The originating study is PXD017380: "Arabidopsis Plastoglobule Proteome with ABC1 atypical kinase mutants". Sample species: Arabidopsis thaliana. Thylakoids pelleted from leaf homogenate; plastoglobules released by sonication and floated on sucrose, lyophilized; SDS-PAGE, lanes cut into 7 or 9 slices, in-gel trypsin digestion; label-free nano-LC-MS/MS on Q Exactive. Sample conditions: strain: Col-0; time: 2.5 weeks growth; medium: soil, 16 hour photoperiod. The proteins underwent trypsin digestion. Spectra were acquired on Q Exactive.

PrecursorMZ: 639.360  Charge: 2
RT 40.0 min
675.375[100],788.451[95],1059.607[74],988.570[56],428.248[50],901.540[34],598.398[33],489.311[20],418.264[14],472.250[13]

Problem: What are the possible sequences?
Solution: FAASLLGEALTGK
Assignment confidence: 99%

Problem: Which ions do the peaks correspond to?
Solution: 418.264 = y4, 489.311 = y5, 675.375 = y7, 788.451 = y8, 901.540 = y9, 988.570 = y10, 1059.607 = y11, 472.250 = b5-H2O

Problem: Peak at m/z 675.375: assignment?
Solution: m/z 675.375 corresponds to y7, i.e. the last 7 residues (GEALTGK), charge 1+.

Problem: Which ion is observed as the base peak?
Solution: What appears at m/z 675.375 is y7, namely the last 7 residues (GEALTGK), charge 1+.

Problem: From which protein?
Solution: Photosystem II 22 kDa protein, chloroplastic (PSBS, Q9XF91), residues 101 to 113 (not unique: other genes encoding it, 2).

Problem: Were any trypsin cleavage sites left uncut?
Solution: Missed cleavages: none.